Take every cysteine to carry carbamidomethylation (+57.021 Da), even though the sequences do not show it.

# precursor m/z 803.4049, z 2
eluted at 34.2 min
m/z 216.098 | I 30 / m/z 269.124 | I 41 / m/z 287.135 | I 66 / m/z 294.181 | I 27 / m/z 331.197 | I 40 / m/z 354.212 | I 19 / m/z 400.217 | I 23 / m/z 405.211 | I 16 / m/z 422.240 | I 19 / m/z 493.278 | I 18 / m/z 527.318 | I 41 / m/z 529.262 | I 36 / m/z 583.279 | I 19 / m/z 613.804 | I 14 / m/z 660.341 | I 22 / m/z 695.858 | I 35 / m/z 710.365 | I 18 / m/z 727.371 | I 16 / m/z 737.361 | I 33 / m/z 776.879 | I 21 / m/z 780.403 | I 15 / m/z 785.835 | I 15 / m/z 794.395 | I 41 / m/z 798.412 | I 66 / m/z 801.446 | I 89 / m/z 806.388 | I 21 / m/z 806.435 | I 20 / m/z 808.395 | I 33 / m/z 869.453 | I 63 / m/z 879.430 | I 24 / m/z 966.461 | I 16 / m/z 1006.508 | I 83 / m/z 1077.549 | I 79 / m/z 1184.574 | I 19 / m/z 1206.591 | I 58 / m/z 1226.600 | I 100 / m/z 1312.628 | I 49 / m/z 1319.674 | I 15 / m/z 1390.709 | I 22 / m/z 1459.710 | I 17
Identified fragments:
294.181	y2 +FK
422.240	y3 +Q
493.278	y4 +A
727.371	y6 +SF
798.412	y7 +A
869.453	y8 +A
1006.508	y9 +H
1077.549	y10 +A
1206.591	y11 +E
1319.674	y12 +L
660.341	y12 2+
1390.709	y13 +A
695.858	y13 2+
216.098	b2 +SQ
287.135	b3 +A
400.217	b4 +L
529.262	b5 +E
737.361	b7 +AH
808.395	b8 +A
879.430	b9 +A
966.461	b10 +S
1184.574	b12 +FA
1312.628	b13 +Q
1459.710	b14 +F
405.211	y3-NH3
780.403	y7-H2O
269.124	b3-H2O
583.279	b6-NH3
794.395	prec-H2O 2+
Rank 1: SQALEAHAASFAQFK
P(correct): 0.99
Could also be: none found
Monoisotopic mass: 1604.7947 Da
Explained intensity: 72%
Observed mass: 1604.795 Da

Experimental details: Source species: Arabidopsis thaliana. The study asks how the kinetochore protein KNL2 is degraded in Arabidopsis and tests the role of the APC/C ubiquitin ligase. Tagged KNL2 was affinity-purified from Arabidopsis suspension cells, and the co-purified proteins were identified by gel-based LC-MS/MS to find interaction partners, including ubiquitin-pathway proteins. Proteolysis: trypsin. Acquired on maXis.